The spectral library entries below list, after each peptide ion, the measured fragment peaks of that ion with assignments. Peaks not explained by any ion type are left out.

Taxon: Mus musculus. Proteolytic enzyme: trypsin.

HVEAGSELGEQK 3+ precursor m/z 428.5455
(101.071,178)[Imm-Q] (102.055,490)[Imm-E]
(110.072,521)[Imm-H] (129.102,708)[y1-H2O]
(130.086,220)[y1-NH3] (147.113,296)[y1]
(209.139,299)[a2] (237.134,394)[b2]
(257.159,134)[y2-H2O] (258.145,481)[y2-NH3]
(275.172,238)[y2] (346.652,148)[b7-H2O^2]
(348.166,176)[b3-H2O] (366.177,155)[b3]
(386.201,125)[y3-H2O] (437.217,186)[b4]
(461.234,999)[y4] (494.235,303)[b5]
(563.258,357)[b6-H2O] (574.317,468)[y5]
(581.268,235)[b6] (692.298,232)[b7-H2O]
(710.311,459)[b7]
Assignment confidence: 0.99

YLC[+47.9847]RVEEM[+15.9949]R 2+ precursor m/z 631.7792
(102.055,297)[Imm-E] (136.076,492)[Imm-Y]
(158.092,128)[y1-NH3] (175.119,740)[y1]
(249.160,304)[a2] (258.156,372)[y2-CH4SO]
(322.155,377)[y2] (386.209,687)[y6-CH4SO^2]
(387.199,450)[y3-CH4SO] (407.171,141)[internal-C[+47.9847]RV]
(418.208,999)[y6^2] (451.197,524)[y3]
(461.706,318)[y7-CH4SO^2] (493.706,671)[y7^2]
(516.242,450)[y4-CH4SO] (536.209,175)[b8-NH3^2]
(550.248,144)[y8^2] (562.227,136)[y4-H2O]
(580.239,547)[y4] (584.250,500)[b4]
(615.311,199)[y5-CH4SO] (655.324,328)[a5]
(679.309,199)[y5] (683.320,316)[b5]
(812.361,163)[b6] (922.408,197)[y7-CH4SO]
(986.396,178)[y7]
Assignment confidence: 0.90

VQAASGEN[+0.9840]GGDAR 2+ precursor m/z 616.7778
(172.108,23)[internal-QA-CO] (175.119,67)[y1]
(187.071,27)[internal-GE] (200.102,50)[internal-QA]
(200.139,47)[a2] (211.108,231)[b2-NH3]
(228.134,651)[b2] (246.156,449)[y2]
(271.140,30)[internal-QAA] (299.171,292)[b3]
(370.209,42)[b4] (475.225,244)[y5]
(558.240,119)[y12-H2O^2] (590.253,129)[y6]
(719.297,52)[y7] (776.316,266)[y8]
(863.349,405)[y9] (934.384,345)[y10]
(987.409,38)[b11] (1005.420,999)[y11]
(1116.454,76)[y12-NH3]
Assignment confidence: 0.99